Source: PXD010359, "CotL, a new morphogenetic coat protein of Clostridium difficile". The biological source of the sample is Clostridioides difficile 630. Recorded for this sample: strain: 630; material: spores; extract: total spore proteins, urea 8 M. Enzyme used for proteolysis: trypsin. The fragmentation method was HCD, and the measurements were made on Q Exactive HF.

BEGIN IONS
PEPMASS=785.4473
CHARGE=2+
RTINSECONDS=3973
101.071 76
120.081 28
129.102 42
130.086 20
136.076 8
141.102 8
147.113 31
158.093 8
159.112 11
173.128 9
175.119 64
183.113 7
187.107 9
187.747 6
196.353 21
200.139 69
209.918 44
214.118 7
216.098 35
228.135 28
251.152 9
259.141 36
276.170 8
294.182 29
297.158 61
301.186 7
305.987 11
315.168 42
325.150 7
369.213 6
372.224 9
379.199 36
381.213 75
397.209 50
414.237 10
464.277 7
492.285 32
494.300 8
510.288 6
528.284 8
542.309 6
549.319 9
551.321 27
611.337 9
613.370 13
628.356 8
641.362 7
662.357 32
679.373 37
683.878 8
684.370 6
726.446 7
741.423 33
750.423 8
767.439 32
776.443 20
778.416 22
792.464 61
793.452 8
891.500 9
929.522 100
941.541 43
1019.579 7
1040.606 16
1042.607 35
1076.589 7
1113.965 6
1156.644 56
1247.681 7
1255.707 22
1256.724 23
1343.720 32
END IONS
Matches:
1. VSQVNIHIQGISFK (90%)
Calculated mass: 1568.8675 Da; From protein: Asp23/Gls24 family envelope stress response protein (CD630_12000, Q18B62); Residues: 92-105
Fragment assignments:
m/z 147.113: y1+
m/z 294.182: y2+
m/z 381.213: y3+
m/z 494.300: y4+
m/z 551.321: y5+
m/z 679.373: y6+
m/z 792.464: y7+
m/z 929.522: y8+
m/z 1042.607: y9+
m/z 1156.644: y10+
m/z 1255.707: y11+
m/z 628.356: y11++
m/z 187.107: b2+
m/z 315.168: b3+
m/z 414.237: b4+
m/z 528.284: b5+
m/z 641.362: b6+
m/z 778.416: b7+
m/z 891.500: b8+
m/z 1019.579: b9+
m/z 510.288: b9++
m/z 1076.589: b10+
m/z 129.102: y1-H2O+
m/z 130.086: y1-NH3+
m/z 276.170: y2-H2O+
m/z 662.357: y6-NH3+
m/z 683.878: y12-NH3++
m/z 297.158: b3-H2O+
m/z 397.209: b4-NH3+
m/z 159.112: a2+
m/z 750.423: a7+
m/z 776.443: p-H2O++
m/z 214.118: internal VN
m/z 216.098: internal SQ
m/z 251.152: internal IH
m/z 101.071: immonium Q
m/z 120.081: immonium F
Apparently also in the isolation window: NISSEVSQLAIQGPK [z=2] - b2+ 228.135, y3+ 301.186, y6+ 613.370, y9+ 941.541, y10+ 1040.606, y13+ 1343.720